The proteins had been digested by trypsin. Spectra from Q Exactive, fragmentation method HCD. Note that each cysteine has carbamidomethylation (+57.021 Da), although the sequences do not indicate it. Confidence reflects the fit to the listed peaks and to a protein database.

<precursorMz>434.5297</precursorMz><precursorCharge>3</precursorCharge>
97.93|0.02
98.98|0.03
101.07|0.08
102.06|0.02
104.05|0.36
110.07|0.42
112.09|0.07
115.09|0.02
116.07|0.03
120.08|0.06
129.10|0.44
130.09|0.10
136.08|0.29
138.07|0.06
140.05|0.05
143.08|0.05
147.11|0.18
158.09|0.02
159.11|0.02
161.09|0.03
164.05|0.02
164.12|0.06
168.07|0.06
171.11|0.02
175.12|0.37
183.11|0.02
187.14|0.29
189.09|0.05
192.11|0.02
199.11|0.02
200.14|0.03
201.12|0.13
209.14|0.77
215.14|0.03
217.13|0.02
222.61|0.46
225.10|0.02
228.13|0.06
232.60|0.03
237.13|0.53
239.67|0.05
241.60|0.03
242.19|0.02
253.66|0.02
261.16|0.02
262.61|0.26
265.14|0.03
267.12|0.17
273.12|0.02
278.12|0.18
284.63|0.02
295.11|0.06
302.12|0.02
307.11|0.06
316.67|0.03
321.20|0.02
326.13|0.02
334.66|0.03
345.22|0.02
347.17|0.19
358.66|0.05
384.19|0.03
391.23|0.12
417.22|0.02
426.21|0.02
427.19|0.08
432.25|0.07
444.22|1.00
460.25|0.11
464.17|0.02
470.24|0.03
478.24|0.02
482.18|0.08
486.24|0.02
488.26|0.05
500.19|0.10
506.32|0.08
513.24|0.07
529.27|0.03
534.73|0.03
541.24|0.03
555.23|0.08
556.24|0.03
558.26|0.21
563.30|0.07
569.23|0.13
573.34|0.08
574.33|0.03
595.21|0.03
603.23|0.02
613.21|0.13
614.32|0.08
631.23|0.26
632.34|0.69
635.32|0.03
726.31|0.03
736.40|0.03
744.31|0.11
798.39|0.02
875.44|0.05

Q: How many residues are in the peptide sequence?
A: The peptide is 12 residues long.

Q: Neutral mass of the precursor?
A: (m/z − 1.00728) × 3 = 1300.567 Da.

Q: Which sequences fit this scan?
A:
* MGHSSMLNPGDR, near certain

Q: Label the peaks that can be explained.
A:
m/z 104.05: immonium M
m/z 110.07: immonium H
m/z 112.09: immonium R-NH3
m/z 158.09: y1-NH3
m/z 175.12: y1
m/z 222.61: y4²⁺
m/z 273.12: y2-NH3
m/z 326.13: b3
m/z 347.17: y3
m/z 426.21: y4-H2O
m/z 427.19: y4-NH3
m/z 444.22: y4
m/z 482.18: b5-H2O
m/z 500.19: b5
m/z 541.24: y5-NH3
m/z 555.23: b11-H2O²⁺
m/z 558.26: y5
m/z 603.23: a6
m/z 631.23: b6
m/z 726.31: b7-H2O
m/z 744.31: b7

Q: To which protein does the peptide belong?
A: K Homology domain-containing protein (NEMVEDRAFT_v1g247556, A7SUX0), residues 202 to 213.

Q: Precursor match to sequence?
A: The theoretical value, m/z 434.5290, yields a relative error of +1.6 ppm.

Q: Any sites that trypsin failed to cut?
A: No.